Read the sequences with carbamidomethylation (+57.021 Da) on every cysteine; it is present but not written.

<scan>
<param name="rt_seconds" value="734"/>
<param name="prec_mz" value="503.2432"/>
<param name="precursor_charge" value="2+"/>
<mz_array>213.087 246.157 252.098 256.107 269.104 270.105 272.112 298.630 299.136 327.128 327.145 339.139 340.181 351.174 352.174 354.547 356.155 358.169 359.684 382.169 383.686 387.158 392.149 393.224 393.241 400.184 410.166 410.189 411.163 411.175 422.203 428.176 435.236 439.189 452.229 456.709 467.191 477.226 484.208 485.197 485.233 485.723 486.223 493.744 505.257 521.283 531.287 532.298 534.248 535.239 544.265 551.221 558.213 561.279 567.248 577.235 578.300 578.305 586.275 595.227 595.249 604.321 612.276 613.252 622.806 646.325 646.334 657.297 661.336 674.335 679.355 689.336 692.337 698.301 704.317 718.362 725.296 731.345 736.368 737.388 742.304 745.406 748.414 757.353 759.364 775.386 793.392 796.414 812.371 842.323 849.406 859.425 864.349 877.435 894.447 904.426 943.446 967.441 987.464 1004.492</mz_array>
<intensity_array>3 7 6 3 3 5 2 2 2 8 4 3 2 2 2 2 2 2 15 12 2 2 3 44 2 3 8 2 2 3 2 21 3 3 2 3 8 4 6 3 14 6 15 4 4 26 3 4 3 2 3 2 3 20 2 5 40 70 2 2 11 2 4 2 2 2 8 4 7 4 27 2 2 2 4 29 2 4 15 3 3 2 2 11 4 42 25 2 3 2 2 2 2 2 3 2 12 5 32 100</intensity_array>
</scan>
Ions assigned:
* 578.305 = y5
* 393.224 = y3
* 775.386 = y8-H2O
* 718.362 = y7-H2O
* 679.355 = y6
* 521.283 = y4
* 793.392 = y8
* 428.176 = b5
* 561.279 = y5-NH3
* 359.684 = y7-H2O++
* 736.368 = y7
* 595.249 = b7-H2O
* 327.128 = b4
* 410.166 = b5-H2O
* 467.191 = b6-H2O
* 246.157 = y2
* 661.336 = y6-H2O
* 252.098 = b3-H2O
* 270.105 = b3
* 213.087 = b2
* 894.447 = y9
* 400.184 = a5
* 485.197 = b6
* 742.304 = b8-H2O
* 299.136 = a4
* 340.181 = y6++
* 613.252 = b7
Sequences that fit:
- [-17.0265]-QTGGTGQFAR (very strong, 99%)
Mods: cyclisation to pyroglutamate on the N-terminus
Theoretical neutral mass: 1004.4676 Da
Precursor mass error: +4.3 ppm
Share of listed intensity explained: 50%
Backbone bonds with an ion: 8 of 9

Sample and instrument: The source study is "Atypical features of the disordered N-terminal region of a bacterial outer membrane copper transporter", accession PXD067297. The material is from Caulobacter vibrioides NA1000. Recorded for this sample: strain: NA1000; medium: PYE. Digestion of the proteins employed trypsin. Mass spectrometer used: timsTOF Pro.